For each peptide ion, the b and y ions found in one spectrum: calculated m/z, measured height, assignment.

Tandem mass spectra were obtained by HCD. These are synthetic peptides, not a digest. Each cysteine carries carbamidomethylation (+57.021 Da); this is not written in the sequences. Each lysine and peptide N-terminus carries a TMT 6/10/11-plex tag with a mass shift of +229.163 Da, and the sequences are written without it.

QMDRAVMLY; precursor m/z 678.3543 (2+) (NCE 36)
	[182.08:56] (y1)
	[295.17:37] (y2)
	[358.23:38] (b1)
	[380.70:28] (b4 2+)
	[465.76:60] (b6 2+)
	[531.28:100] (b7 2+)
	[587.82:93] (b8 2+)
	[604.30:65] (b3)
	[752.41:87] (y6)
	[930.50:28] (b6)
	[998.48:32] (y8)
	[1061.54:41] (b7)

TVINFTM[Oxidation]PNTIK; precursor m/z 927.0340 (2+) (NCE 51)
	[331.22:100] (b1)
	[376.28:29] (y1)
	[430.29:61] (b2)
	[489.36:10] (y2)
	[543.37:22] (b3)
	[590.41:4] (y3)
	[657.41:20] (b4)
	[704.45:1] (y4)
	[801.50:2] (y5)
	[804.48:3] (b5)
	[905.53:1] (b6)

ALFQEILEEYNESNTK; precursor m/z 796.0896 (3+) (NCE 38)
	[301.21:8] (b1)
	[376.28:41] (y1)
	[414.29:21] (b2)
	[477.32:24] (y2)
	[561.36:26] (b3)
	[591.37:23] (y3)
	[678.40:39] (y4)
	[689.42:27] (b4)
	[807.44:14] (y5)
	[818.46:100] (b5)
	[921.48:16] (y6)
	[931.55:45] (b6)
	[1044.63:12] (b7)
	[1084.55:7] (y7)
	[1173.67:7] (b8)
	[1213.59:2] (y8)
	[1302.71:6] (b9)
	[1342.63:2] (y9)

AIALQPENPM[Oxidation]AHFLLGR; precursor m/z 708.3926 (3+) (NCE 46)
	[175.12:10] (y1)
	[232.14:6] (y2)
	[301.21:35] (b1)
	[345.22:6] (y3)
	[371.72:4] (y6 2+)
	[414.29:48] (b2)
	[458.31:9] (y4)
	[485.33:100] (b3)
	[598.41:37] (b4)
	[605.38:16] (y5)
	[726.47:18] (b5)
	[742.44:8] (y6)
	[813.47:10] (y7)

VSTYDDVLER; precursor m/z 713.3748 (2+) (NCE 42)
	[175.12:100] (y1)
	[304.16:12] (y2)
	[329.24:34] (b1)
	[416.27:17] (b2)
	[417.25:9] (y3)
	[516.31:64] (y4)
	[517.32:30] (b3)
	[631.34:30] (y5)
	[680.38:7] (b4)
	[746.37:3] (y6)
	[795.41:15] (b5)
	[909.43:4] (y7)
	[910.44:53] (b6)
	[1009.50:7] (b7)
	[1010.48:4] (y8)
	[1097.51:9] (y9)
	[1122.59:1] (b8)

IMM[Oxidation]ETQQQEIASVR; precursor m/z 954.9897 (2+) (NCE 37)
	[175.12:61] (y1)
	[274.19:11] (y2)
	[343.25:100] (b1)
	[361.22:15] (y3)
	[432.26:17] (y4)
	[474.29:52] (b2)
	[545.34:39] (y5)
	[621.33:10] (b3)
	[674.38:14] (y6)
	[750.37:8] (b4)
	[802.44:14] (y7)
	[851.42:8] (b5)
	[930.50:16] (y8)
	[979.48:9] (b6)
	[1058.56:28] (y9)
	[1107.54:6] (b7)
	[1159.61:37] (y10)
	[1288.65:24] (y11)
	[1364.64:3] (b9)
	[1566.73:3] (y13)

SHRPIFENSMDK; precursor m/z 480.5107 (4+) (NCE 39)
	[246.15:11] (y2 2+)
	[305.68:6] (b3 2+)
	[317.20:5] (b1)
	[354.21:2] (b4 2+)
	[376.28:70] (y1)
	[410.75:12] (b5 2+)
	[454.26:2] (b2)
	[484.29:16] (b6 2+)
	[491.30:100] (y2)
	[548.81:49] (b7 2+)
	[605.83:69] (b8 2+)
	[610.36:2] (b3)
	[622.34:13] (y3)
	[649.35:18] (b9 2+)
	[709.38:2] (y4)
	[1096.61:2] (b7)

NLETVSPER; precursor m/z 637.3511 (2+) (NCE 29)
	[175.12:100] (y1)
	[344.21:35] (b1)
	[401.21:15] (y3)
	[457.30:22] (b2)
	[488.25:18] (y4)
	[586.34:56] (b3)
	[587.31:16] (y5)
	[687.39:24] (b4)
	[688.36:55] (y6)
	[786.46:56] (b5)
	[817.41:33] (y7)
	[873.49:90] (b6)
	[930.49:37] (y8)
	[1099.58:72] (b8)

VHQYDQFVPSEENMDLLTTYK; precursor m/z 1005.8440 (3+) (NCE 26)
	[329.24:2] (b1)
	[376.28:31] (y1)
	[436.73:4] (b5 2+)
	[466.30:4] (b2)
	[500.76:58] (b6 2+)
	[539.34:35] (y2)
	[574.29:100] (b7 2+)
	[594.36:4] (b3)
	[623.82:43] (b8 2+)
	[640.39:38] (y3)
	[741.43:84] (y4)
	[757.42:4] (b4)
	[844.91:7] (b12 2+)
	[854.52:45] (y5)
	[872.45:11] (b5)
	[885.45:64] (y13 2+)
	[901.93:16] (b13 2+)
	[934.98:4] (y14 2+)
	[967.45:8] (b14 2+)
	[1000.50:21] (b6)
	[1024.96:52] (b15 2+)
	[1081.51:33] (b16 2+)
	[1082.63:15] (y7)
	[1138.05:16] (b17 2+)
	[1147.57:21] (b7)
	[1213.67:5] (y8)
	[1246.64:87] (b8)
	[1327.71:9] (y9)
	[1456.76:4] (y10)
	[1769.88:9] (y13)

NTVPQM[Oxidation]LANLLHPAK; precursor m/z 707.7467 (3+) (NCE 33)
	[272.69:5] (y3 2+)
	[341.22:20] (y4 2+)
	[344.21:2] (b1)
	[376.28:16] (y1)
	[397.76:2] (y5 2+)
	[445.26:5] (b2)
	[447.31:11] (y2)
	[454.30:2] (y6 2+)
	[511.32:2] (y7 2+)
	[544.37:100] (y3)
	[681.42:24] (y4)
	[769.44:5] (b5)
	[789.46:13] (y12 2+)
	[794.51:7] (y5)
	[916.48:4] (b6)
	[1327.72:2] (b10)
	[1440.81:4] (b11)